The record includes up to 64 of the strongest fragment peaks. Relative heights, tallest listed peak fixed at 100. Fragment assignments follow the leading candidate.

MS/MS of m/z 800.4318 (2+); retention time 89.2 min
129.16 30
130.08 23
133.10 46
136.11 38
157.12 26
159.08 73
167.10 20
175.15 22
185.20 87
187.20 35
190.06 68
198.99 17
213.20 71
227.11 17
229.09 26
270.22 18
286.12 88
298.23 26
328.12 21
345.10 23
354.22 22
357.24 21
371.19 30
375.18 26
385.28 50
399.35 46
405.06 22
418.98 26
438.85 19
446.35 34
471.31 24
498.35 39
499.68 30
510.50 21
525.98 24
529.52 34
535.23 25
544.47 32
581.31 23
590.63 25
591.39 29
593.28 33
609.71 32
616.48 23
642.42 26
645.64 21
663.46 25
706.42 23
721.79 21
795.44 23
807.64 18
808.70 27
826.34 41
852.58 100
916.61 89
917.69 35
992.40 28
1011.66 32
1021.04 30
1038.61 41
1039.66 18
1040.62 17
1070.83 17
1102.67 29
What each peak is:
- 375.18: y4
- 446.35: y5
- 593.28: y6
- 706.42: y7
- 916.61: y9
- 1102.67: y10
- 213.20: b2
- 270.22: b3
- 399.35: b4
- 498.35: b5
- 129.16: y1-H2O
- 357.24: y4-H2O
- 185.20: a2
- 159.08: W immonium
- 917.69: y9+i
Sequences that fit:
  IVGEVWPLIM(+15.99)AGGNK: confident
Mods: oxidation on M10
Calculated monoisotopic mass: 1598.8490 Da
Intensity explained: 31%
Cleavages seen: 9 of 14
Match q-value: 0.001
From protein: Rhodanese domain-containing protein (FOXG_17741, A0A0J9UG34)
Location: 563-577
Measured neutral mass: 1598.849 Da
Stretches of unproven order: I1-V2, P7-L8, G12-K15

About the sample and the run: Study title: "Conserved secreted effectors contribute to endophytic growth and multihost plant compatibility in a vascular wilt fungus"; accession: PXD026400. The biological material was derived from Fusarium oxysporum f. sp. lycopersici 4287. Sample conditions: strain: 4287; extract: secreted proteins, 3 kDa cutoff concentrate, in-gel trypsin digest. The peptides result from digestion with trypsin. Instrument: LTQ Orbitrap Elite. Fragment masses are of low resolution, good to about 0.5 m/z.